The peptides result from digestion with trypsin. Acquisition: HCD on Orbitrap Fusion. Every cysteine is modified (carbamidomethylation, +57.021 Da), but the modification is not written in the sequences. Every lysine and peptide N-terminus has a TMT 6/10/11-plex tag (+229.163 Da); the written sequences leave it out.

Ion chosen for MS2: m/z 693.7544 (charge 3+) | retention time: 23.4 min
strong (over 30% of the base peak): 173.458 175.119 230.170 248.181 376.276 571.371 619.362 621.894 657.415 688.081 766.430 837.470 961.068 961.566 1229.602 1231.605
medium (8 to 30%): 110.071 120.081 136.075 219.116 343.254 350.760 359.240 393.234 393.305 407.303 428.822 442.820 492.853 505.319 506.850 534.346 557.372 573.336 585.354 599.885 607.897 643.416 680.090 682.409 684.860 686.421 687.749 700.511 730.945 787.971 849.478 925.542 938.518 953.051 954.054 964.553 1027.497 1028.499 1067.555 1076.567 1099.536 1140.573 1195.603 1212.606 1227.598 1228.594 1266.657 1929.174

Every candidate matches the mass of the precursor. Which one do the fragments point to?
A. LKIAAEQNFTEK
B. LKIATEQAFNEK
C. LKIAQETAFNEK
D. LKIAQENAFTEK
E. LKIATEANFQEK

Answer C: LKIAQETAFNEK. Tally of matched b and y ions: 10 for A, 16 for B, 19 for C, 14 for D and 10 for E.

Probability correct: 99%
Ion assignments:
376.28  y1
505.32  y2
619.36  y3
766.43  y4
837.47  y5
938.52  y6
1067.56  y7
1266.66  y9
343.25  b1
700.51  b2
350.76  b2^2+
407.30  b3^2+
442.82  b4^2+
506.85  b5^2+
571.37  b6^2+
621.89  b7^2+
657.42  b8^2+
730.95  b9^2+
787.97  b10^2+
687.75  p-18^3+
688.08  p-17^3+
120.08  imm. F
230.17  whole tag